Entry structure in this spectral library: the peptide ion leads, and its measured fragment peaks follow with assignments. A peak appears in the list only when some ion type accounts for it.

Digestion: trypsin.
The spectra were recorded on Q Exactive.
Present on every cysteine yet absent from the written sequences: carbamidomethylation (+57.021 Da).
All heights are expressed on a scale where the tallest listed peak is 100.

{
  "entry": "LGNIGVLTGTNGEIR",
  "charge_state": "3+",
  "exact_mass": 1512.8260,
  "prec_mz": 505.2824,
  "mz_values": [143.118, 159.075, 171.113, 175.119, 285.155, 288.202, 398.235, 474.269, 537.301, 554.328, 588.308, 689.353, 728.362, 746.380, 829.406, 847.423, 942.489],
  "intensity_values": [1, 1, 2, 6, 13, 17, 5, 10, 52, 11, 37, 29, 29, 84, 32, 100, 44],
  "assignment": ["a2+", "internal TG", "b2+", "y1+", "b3+", "y2+", "b4+", "y4+", "b6-NH3+", "b6+", "y5+", "y6+", "y7-H2O+", "y7+", "y8-H2O+", "y8+", "y9-H2O+"]
}
Confidence in the match: confident, 99%